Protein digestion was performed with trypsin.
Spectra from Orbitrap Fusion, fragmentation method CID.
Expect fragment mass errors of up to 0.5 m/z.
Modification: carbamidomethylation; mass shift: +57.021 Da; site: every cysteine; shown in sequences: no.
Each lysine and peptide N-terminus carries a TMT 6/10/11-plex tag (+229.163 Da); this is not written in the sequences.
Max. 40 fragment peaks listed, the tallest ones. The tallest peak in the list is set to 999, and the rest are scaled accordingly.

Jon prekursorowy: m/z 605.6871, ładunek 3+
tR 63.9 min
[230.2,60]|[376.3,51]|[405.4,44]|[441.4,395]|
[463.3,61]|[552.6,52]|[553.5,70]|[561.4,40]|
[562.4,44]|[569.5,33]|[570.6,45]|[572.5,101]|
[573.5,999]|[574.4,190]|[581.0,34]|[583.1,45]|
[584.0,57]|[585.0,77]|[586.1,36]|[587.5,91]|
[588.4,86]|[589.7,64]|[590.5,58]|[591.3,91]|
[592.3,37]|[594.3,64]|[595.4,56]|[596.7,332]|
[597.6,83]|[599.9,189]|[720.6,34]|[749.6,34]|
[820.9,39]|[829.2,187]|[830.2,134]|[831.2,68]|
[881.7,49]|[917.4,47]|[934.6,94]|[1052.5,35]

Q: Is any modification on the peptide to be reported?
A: None.

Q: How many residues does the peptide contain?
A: It has 12 residues.

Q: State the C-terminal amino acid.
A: Lysine, symbol K.

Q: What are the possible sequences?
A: ALRPVDQNTQSK
Chance of being right: 0.99

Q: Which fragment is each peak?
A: y1 = 376.3 | b6^2 = 441.4 | y2 = 463.3 | b8^2 = 562.4 | y3 = 591.3 | y3 iso1 = 592.3 | precursor-H2O^3 = 599.9 | b11^2 = 720.6 | b6 = 881.7 | y6-NH3 = 917.4 | y6 = 934.6